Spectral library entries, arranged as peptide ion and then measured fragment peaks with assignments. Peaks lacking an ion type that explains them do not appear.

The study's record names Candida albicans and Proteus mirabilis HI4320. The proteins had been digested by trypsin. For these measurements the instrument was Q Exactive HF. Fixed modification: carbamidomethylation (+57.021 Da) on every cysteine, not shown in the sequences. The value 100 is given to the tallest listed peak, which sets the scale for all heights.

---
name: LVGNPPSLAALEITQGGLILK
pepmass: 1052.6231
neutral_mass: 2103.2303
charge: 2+
moz: [129.103,130.086,147.113,185.165,213.160,260.198,264.135,270.182,271.142,282.145,341.220,384.225,395.229,464.250,466.266,537.305,543.386,600.409,711.450,829.511,861.007,861.508,942.598,1071.645,1255.742,1326.795,1623.962,1624.976,1721.000]
rel: [26,20,40,100,69,52,20,25,13,35,15,25,33,23,36,29,19,34,14,32,14,20,20,31,27,24,21,27,19]
assignment: ["y1-H2O","y1-NH3","y1","a2","b2","y2","internal-PPS-H2O","b3","internal-VGN","internal-PPS","internal-GGLI","b4","internal-PPSL","b5-NH3","internal-PPSLA","internal-PPSLAA","y5","y6","y7-NH3","y8","y17^2","y17^2 iso1","y9","y10","y12","y13","y16","y16 iso1","y17"]
Certainty: 0.99

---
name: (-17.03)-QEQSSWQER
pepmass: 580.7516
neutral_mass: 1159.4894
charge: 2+
moz: [158.092,159.092,175.119,213.087,223.072,241.082,304.161,351.130,369.142,414.209,415.196,432.222,618.298,705.330,792.361,903.400]
rel: [18,29,100,27,10,58,33,12,41,12,18,46,69,45,57,13]
assignment: ["y1-NH3","immonium W","y1","a2","b2-H2O","b2","y2","b3-H2O","b3","y3-H2O","y3-NH3","y3","y4","y5","y6","y7-NH3"]
Certainty: 0.99